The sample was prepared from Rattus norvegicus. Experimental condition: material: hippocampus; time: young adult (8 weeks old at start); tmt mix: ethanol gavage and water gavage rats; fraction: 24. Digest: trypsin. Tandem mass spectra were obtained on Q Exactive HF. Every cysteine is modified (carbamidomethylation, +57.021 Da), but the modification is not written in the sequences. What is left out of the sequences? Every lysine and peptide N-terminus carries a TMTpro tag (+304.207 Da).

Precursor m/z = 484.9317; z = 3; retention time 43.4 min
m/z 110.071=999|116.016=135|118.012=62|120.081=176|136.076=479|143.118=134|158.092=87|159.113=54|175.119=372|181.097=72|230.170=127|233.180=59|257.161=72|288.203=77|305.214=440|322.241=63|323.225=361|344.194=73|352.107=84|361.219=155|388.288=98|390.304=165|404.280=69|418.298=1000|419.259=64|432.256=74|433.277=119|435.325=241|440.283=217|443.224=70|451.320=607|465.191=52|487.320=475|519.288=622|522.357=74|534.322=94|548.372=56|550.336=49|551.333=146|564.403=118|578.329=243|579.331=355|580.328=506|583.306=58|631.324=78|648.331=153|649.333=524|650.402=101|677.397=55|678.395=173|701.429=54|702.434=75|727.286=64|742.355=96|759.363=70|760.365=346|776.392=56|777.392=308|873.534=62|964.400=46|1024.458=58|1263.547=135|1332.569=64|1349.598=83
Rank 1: LCVQESASVR
Reliability: almost certain
Alternatives: none
Chemical formula: C54[13C]7H106N16[15N]2O20S | Error: +0.4 ppm | Share of listed intensity explained: 30% | Bonds covered: 8 of 9 | From protein: Inositol 1,4,5-trisphosphate-gated calcium channel ITPR1 (Itpr1, P29994) | Species: Rattus norvegicus | Measured neutral mass: 1451.773 Da | Stretches of unproven order: S8-V9
Fragment ions: 158.092 y1-NH3, 175.119 y1, 257.161 y2-NH3, 305.214 tag ion, 344.194 y3-NH3, 361.219 y3, 390.304 a1, 418.298 b1, 432.256 y4, 519.288 y5, 550.336 a2, 578.329 b2, 648.331 y6, 677.397 b3, 759.363 y7-NH3, 776.392 y7